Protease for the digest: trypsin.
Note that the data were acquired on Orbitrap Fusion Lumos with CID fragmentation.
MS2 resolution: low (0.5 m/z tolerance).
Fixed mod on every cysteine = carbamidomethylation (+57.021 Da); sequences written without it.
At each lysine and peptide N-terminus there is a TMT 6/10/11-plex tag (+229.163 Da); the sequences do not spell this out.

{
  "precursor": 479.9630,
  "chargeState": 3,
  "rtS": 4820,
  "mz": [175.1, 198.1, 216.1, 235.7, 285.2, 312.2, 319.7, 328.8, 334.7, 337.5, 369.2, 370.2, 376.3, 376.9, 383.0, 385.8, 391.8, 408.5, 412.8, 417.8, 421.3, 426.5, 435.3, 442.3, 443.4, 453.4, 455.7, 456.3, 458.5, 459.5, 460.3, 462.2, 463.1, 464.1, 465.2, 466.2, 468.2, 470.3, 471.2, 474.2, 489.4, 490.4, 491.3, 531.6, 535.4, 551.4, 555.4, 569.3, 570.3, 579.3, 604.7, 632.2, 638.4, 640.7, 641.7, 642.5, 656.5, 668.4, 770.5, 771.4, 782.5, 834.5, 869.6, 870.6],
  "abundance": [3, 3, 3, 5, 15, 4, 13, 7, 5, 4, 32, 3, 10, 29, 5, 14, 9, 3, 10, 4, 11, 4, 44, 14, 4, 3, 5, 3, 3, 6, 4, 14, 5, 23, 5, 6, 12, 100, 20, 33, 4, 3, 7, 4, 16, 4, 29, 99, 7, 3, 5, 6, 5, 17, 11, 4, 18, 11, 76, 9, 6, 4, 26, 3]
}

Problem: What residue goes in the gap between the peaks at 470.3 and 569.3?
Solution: For a gap of 99.0, the match is valine (V), with residue mass 99.1.

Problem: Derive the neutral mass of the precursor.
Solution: Applying (m/z − 1.00728) × 3 yields 1436.867 Da.

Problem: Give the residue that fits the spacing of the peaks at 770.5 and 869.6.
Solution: A difference of 99.1 is observed; it matches valine (V), residue mass 99.1.

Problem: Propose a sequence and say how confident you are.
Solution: VLLTNVVTGHR (confidence 99%)

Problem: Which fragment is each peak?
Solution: y1 = 175.1, y2 = 312.2, y3 = 369.2, y4 = 470.3, y4++ = 235.7, y5 = 569.3, y5++ = 285.2, y6 = 668.4, y6++ = 334.7, y7 = 782.5, y7++ = 391.8, b2 = 442.3, b4 = 656.5, b5 = 770.5, b5++ = 385.8, b6 = 869.6, b6++ = 435.3, b8++ = 535.4, b4-H2O = 638.4, b5-H2O++ = 376.9, b3 or y10++ = 555.4, precursor-H2O+++ = 474.2, y3 isotope = 370.2, b2 isotope = 443.4, y4 isotope = 471.2, y5 isotope = 570.3, b5 isotope = 771.4, b6 isotope = 870.6

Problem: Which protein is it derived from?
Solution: DDB1- and CUL4-associated factor 4 (DCAF4, Q8WV16), residues 308 to 318.

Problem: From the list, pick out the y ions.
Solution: y1, y2, y3, y4, y5, y6 and y7.